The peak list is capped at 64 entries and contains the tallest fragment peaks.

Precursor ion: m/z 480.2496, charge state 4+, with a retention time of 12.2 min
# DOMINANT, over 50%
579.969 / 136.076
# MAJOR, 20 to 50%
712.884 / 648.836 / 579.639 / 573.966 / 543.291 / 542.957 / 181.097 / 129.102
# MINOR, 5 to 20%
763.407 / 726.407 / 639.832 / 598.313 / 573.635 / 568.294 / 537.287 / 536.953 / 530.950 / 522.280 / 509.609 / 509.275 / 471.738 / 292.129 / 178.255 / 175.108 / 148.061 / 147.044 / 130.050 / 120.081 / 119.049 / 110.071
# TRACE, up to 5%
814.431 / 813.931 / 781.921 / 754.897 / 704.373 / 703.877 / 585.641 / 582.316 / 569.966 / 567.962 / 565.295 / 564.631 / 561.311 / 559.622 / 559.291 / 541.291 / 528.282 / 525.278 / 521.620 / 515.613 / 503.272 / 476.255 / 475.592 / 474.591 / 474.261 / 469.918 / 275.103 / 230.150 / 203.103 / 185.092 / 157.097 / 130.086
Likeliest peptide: YQTTKTNKARRSTSFE (high)
Modified residues: none
Elemental formula: C81H132N26O28
Calculated monoisotopic mass: 1916.9704 Da
Error: -0.6 ppm
Matched intensity: 52%
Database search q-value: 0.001
Protein match: Band 4.1-like protein 5 (EPB41L5, Q9HCM4)
Protein's organism: Homo sapiens
Peak labels: 120.081 = imm F; 130.050 = y(1)-18; 136.076 = imm Y; 148.061 = y(1); 175.108 = int TT-28; 185.092 = int TT-18; 203.103 = int TT; 230.150 = int TK; 275.103 = b(2)-17; 292.129 = b(2); 475.592 = y(12)^3; 509.275 = y(13)^3; 509.609 = y(13)^3 iso1; 541.291 = y(9)^2; 542.957 = y(14)^3; 543.291 = y(14)^3 iso1; 585.641 = y(15)^3; 598.313 = y(10)^2; 639.832 = y(11)-18^2; 648.836 = y(11)^2; 703.877 = y(12)-18^2; 704.373 = y(12)-17^2; 712.884 = y(12)^2; 754.897 = y(13)-17^2; 763.407 = y(13)^2; 813.931 = y(14)^2; 814.431 = y(14)^2 iso1

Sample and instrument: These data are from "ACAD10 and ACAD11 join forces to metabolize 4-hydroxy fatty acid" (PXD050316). Sample species: Homo sapiens. Sample conditions: material: cell lysate affinity pull-down; extract: anti-HA pull-down. Proteins were proteolysed with Glu-C. MS instrument: Orbitrap Fusion Lumos | fragmentation: HCD.